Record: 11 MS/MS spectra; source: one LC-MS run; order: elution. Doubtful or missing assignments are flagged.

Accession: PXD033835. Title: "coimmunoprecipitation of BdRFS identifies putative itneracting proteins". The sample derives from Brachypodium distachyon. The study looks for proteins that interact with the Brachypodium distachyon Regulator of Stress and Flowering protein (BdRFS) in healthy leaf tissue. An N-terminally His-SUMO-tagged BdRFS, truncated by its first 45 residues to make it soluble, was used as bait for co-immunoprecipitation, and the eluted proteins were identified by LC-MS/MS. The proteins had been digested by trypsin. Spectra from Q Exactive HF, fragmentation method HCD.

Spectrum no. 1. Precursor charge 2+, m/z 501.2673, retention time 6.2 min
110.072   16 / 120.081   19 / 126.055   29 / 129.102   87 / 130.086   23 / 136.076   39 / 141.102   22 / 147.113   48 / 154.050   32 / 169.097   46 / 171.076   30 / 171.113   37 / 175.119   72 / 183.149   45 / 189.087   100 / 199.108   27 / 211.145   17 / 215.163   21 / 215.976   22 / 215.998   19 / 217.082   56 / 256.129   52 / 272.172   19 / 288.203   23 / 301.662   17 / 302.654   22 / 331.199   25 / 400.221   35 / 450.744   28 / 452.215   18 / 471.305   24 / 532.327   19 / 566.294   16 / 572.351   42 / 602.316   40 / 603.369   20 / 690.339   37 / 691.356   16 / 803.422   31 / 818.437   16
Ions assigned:
y1-H2O	129.102
y1-NH3	130.086
y1	147.113
a2	171.113
b2	199.108
y8 2+	450.744
y6	690.339
y7	803.422
Proposed sequence: TPLDQATQK
Assignment confidence: 0.99
Other candidates: n/a
Mods: none; Theoretical neutral mass: 1000.5189 Da; Intensity explained: 24%

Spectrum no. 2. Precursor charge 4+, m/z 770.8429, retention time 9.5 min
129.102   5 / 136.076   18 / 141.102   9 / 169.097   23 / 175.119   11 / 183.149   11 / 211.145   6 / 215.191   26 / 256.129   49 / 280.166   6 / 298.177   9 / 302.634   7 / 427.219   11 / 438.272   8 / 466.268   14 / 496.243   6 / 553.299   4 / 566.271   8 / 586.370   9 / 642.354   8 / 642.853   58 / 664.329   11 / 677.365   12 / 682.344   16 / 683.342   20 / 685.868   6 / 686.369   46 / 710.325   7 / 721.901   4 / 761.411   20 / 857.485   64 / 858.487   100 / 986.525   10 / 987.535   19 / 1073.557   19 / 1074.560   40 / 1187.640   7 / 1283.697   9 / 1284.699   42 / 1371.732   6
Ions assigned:
immonium Y	136.076
b3-NH3 2+	169.097
y1	175.119
y6	566.271
y8	710.325
Proposed sequence: KPQGEESYGSGYGNRPQGGEEYGSGGYGGR
Assignment confidence: 0.60
Other candidates: n/a

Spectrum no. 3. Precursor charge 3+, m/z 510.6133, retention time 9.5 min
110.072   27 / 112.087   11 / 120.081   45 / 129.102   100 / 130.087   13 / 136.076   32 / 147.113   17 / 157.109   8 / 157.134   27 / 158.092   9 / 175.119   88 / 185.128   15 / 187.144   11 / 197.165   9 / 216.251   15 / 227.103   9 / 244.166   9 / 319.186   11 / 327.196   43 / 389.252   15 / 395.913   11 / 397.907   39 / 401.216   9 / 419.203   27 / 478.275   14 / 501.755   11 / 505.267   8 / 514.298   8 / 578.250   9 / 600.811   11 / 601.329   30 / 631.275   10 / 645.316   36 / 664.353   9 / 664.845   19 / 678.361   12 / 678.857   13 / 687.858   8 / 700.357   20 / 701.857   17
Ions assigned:
immonium R-NH3	112.087
immonium F	120.081
y1-H2O	157.109
a2	157.134
y1-NH3	158.092
y1	175.119
b2	185.128
y3	401.216
int(FDR)	419.203
y7 2+	478.275
y4	514.298
y9-NH3 2+	600.811
y10-H2O 2+	664.353
y10-NH3 2+	664.845
b11 2+	678.361
b11 2+ 13C	678.857
y11-NH3 2+	700.357
Proposed sequence: LAQFDRERIPER
Assignment confidence: 0.90
Other candidates: n/a
Mods: none; Theoretical neutral mass: 1528.8110 Da; Intensity explained: 41%

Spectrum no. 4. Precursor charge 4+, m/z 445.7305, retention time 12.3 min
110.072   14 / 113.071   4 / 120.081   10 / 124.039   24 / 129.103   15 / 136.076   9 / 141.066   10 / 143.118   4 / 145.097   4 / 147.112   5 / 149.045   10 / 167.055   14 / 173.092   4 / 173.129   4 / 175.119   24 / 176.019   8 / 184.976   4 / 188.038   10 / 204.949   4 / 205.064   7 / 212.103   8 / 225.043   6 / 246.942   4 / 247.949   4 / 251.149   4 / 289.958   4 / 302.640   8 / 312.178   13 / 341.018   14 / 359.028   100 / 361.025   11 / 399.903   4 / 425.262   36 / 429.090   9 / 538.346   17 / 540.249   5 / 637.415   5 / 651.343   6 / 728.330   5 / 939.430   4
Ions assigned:
immonium H	110.072
immonium Y	136.076
b2-CH4SO	141.066
y1	175.119
b2	205.064
b3-CH4SO	212.103
y2	312.178
y3	425.262
y4	538.346
y5	637.415
Proposed sequence: GM(ox)AYLHNEPNVIIHR
Assignment confidence: 0.90
Other candidates: n/a
Mods: oxidation on M2; Theoretical neutral mass: 1778.8886 Da; Intensity explained: 31%

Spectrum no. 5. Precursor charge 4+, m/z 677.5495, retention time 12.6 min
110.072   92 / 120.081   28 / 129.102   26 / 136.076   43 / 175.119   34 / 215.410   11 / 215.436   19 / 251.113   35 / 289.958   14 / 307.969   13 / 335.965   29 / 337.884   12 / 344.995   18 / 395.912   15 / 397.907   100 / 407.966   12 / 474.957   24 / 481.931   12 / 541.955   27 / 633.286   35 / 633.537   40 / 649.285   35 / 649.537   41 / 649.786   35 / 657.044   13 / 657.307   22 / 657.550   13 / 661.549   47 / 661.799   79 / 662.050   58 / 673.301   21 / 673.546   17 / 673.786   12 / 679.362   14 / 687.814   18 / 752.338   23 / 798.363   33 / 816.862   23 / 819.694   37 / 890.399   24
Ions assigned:
immonium H	110.072
immonium F	120.081
immonium Y	136.076
y1	175.119
b2	251.113
y21 4+	649.285
y21 4+ 13C	649.537
y21 4+ 13C2	649.786
parent-CH4SO 4+	661.549
parent-CH4SO 4+ 13C	661.799
parent-CH4SO 4+ 13C2	662.050
parent-NH3 4+	673.301
parent-NH3 4+ 13C	673.546
y11 2+	687.814
y12 2+	752.338
y13 2+	816.862
y20 3+	819.694
y14 2+	890.399
Proposed sequence: (ac)-AHGDRM(ox)TTFEESERESEYGYVR
Assignment confidence: 0.90
Other candidates: n/a
Mods: acetylation on the N-terminus and oxidation on M6; Theoretical neutral mass: 2706.1616 Da; Intensity explained: 57%

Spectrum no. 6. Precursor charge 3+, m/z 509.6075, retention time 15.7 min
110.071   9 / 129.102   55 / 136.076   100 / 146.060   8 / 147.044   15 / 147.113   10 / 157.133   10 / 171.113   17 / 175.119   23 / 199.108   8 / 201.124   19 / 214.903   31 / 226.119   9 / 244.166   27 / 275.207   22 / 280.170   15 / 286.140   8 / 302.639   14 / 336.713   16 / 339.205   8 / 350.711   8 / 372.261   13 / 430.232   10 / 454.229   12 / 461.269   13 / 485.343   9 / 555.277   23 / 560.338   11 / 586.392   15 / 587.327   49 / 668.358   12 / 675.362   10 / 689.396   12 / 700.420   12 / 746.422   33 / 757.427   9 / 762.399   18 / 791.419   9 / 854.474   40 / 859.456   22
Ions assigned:
y1-H2O	129.102
y1	147.113
a2	171.113
b2	199.108
int(PAG)	226.119
y2	275.207
int(GLD)	286.140
int(PAGL)	339.205
y8 2+	430.232
int(PAGLD)	454.229
y4	461.269
b6	555.277
y5	560.338
b7	668.358
y6	675.362
y7	762.399
y8	859.456
Proposed sequence: TPAGLDLPSDVADKK
Assignment confidence: 0.99
Other candidates: n/a
Mods: none; Theoretical neutral mass: 1525.7988 Da; Intensity explained: 35%

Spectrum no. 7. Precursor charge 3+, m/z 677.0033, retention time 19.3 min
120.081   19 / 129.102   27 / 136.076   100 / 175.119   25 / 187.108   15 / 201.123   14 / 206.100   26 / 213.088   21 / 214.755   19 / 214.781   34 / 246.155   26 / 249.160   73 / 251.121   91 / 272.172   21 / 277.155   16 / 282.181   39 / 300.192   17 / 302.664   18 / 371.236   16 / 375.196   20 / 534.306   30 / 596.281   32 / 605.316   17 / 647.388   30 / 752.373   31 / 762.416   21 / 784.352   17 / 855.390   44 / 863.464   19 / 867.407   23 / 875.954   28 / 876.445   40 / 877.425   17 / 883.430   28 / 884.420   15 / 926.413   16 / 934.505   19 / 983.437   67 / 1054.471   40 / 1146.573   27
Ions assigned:
immonium F	120.081
immonium Y	136.076
y1	175.119
int(PD)	213.088
int(IY-CO)	249.160
a2	251.121
y2	272.172
int(IY)	277.155
y3	371.236
y4	534.306
int(PDRHV)	605.316
y5	647.388
y6	762.416
b6	784.352
y7	863.464
y15 2+	875.954
b7	883.430
y8	934.505
y10	1146.573
Proposed sequence: MFPDRHVPDATDIYVPR
Assignment confidence: 0.99
Other candidates: n/a
Mods: none; Theoretical neutral mass: 2027.9887 Da; Intensity explained: 52%

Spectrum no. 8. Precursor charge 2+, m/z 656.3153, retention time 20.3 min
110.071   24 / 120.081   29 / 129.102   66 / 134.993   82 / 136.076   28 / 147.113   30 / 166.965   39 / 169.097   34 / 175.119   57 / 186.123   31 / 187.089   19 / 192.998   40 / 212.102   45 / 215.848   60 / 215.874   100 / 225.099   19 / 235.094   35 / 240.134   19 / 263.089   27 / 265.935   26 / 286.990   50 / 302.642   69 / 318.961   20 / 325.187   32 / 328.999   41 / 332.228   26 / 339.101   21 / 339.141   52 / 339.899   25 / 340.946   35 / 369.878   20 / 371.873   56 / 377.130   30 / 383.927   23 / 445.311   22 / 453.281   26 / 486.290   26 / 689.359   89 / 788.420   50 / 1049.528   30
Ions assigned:
immonium F	120.081
y1	175.119
a2	235.094
b2	263.089
b3	377.130
y7	689.359
y8	788.420
y10	1049.528
Proposed sequence: MMNFVSAGVEAR
Assignment confidence: 0.90
Other candidates: n/a
Mods: none; Theoretical neutral mass: 1310.6111 Da; Intensity explained: 22%

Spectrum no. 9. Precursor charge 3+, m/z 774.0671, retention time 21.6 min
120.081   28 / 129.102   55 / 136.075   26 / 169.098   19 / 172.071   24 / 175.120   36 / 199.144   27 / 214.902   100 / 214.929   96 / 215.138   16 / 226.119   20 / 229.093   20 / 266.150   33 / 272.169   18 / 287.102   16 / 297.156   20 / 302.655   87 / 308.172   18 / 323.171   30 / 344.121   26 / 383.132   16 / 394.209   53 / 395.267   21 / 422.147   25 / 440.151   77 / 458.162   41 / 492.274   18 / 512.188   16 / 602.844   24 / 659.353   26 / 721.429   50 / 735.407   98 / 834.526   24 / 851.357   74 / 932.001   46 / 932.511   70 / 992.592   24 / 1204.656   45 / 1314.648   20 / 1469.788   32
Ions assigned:
immonium F	120.081
int(AP)	169.098
b3	172.071
y1	175.120
int(LT)	215.138
int(PQ)	226.119
b4	229.093
int(APP)	266.150
int(PQA)	297.156
int(PPQ)	323.171
int(PPQA)	394.209
b7-H2O	440.151
b7	458.162
y11 2+	602.844
y6	721.429
y14 2+	735.407
y7	834.526
b11	851.357
y18 2+	932.001
y18 2+ 13C	932.511
y9	992.592
y11	1204.656
y14	1469.788
Proposed sequence: GGGGGGDPPQAPPAPDASLGFLTKR
Assignment confidence: 0.90
Other candidates: n/a
Mods: none; Theoretical neutral mass: 2319.1608 Da; Intensity explained: 60%

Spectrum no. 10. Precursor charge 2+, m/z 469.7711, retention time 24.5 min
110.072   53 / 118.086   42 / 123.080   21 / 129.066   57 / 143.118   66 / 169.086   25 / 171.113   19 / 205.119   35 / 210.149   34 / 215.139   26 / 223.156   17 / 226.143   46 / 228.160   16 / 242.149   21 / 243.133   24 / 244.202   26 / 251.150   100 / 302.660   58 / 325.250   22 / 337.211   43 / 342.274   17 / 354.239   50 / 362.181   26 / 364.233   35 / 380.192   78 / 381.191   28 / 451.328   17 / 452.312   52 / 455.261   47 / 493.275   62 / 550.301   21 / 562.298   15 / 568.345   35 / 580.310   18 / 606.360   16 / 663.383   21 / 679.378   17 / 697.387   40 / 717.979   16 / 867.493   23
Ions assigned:
immonium H	110.072
y1	118.086
b2	129.066
y2	205.119
b3	242.149
int(ELH-H2O)	362.181
int(LHL)	364.233
int(ELH)	380.192
y4	455.261
int(LELH)	493.275
y5	568.345
y6-H2O	679.378
y6	697.387
y8	867.493
Proposed sequence: AGLELHLSV
Assignment confidence: 0.99
Other candidates: n/a
Mods: none; Theoretical neutral mass: 937.5233 Da; Intensity explained: 41%

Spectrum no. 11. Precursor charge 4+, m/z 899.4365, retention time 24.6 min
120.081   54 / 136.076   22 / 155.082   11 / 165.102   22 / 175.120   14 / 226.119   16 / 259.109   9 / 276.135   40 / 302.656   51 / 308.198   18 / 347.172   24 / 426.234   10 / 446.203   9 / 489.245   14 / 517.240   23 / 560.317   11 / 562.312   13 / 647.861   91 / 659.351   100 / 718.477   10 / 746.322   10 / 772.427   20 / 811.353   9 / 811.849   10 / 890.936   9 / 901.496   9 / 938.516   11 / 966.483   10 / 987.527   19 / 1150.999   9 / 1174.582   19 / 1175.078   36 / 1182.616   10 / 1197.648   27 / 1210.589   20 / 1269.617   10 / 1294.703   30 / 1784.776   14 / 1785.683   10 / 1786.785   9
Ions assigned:
immonium F	120.081
immonium Y	136.076
int(PG)	155.082
int(PGA)	226.119
int(PPL)	308.198
int(PLSQ)	426.234
int(NAYP)	446.203
int(PGAYGA)	517.240
y13 2+	647.861
y7	659.351
b6	746.322
y8	772.427
b15 2+	811.353
b15 2+ 13C	811.849
y10	987.527
b22 2+	1150.999
y12	1197.648
y13	1294.703
b16	1784.776
Proposed sequence: EQHHDVSQGTLGM(ox)NAYPGAYGAPPLSQLPFGGGPK
Assignment confidence: 0.60
Other candidates: n/a